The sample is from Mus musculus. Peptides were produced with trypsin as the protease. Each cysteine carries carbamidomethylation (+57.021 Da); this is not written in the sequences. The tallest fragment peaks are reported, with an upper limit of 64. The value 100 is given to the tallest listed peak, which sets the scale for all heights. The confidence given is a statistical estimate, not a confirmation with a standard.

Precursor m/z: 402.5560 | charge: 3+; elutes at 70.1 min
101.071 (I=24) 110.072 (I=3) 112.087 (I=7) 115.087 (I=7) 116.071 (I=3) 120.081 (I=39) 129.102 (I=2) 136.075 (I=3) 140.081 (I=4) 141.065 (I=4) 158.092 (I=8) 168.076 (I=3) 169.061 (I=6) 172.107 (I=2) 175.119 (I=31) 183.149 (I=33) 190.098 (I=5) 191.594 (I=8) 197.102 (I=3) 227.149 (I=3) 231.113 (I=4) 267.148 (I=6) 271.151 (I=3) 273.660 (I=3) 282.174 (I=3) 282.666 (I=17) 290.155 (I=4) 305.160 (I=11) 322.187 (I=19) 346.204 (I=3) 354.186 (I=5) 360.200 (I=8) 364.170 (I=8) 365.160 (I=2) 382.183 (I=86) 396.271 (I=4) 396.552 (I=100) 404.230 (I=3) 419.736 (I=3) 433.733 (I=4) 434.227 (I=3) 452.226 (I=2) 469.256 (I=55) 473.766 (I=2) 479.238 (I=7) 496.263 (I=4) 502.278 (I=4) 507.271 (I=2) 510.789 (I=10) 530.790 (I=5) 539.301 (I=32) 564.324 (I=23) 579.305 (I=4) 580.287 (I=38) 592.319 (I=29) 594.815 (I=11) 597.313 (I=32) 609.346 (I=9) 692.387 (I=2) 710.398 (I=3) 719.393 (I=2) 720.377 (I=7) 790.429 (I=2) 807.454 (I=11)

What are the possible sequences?
QGGRPIQFFR
Match probability: 0.99

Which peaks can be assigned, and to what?
a(1) = 101.07; R-NH3 immonium = 112.09; F immonium = 120.08; a(2) = 158.09; b(2)-H2O = 168.08; b(2)-NH3 = 169.06; y(1) = 175.12; b(4)-NH3 2+ = 191.59; int GGR = 271.15; y(2)-NH3 = 305.16; y(2) = 322.19; b(7)-H2O 2+ = 360.20; b(4)-NH3 = 382.18; precursor-H2O 3+ = 396.55; y(6) 2+ = 404.23; b(8)-H2O 2+ = 433.73; b(8)-NH3 2+ = 434.23; y(3)-NH3 = 452.23; y(3) = 469.26; y(7)-NH3 2+ = 473.77; b(5)-NH3 = 479.24; b(5) = 496.26; y(8)-NH3 2+ = 502.28; b(9)-H2O 2+ = 507.27; y(8) 2+ = 510.79; y(9)-NH3 2+ = 530.79; y(9) 2+ = 539.30; y(4)-H2O = 579.31; y(4)-NH3 = 580.29; b(6)-NH3 = 592.32; y(4) = 597.31; b(6) = 609.35; y(5) = 710.40; b(7)-H2O = 719.39; b(7)-NH3 = 720.38; y(6)-NH3 = 790.43; y(6) = 807.45

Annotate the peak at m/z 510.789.
The identity of the m/z 510.789 peak is y(8) 2+: the last 8 residues (GRPIQFFR), charge 2+.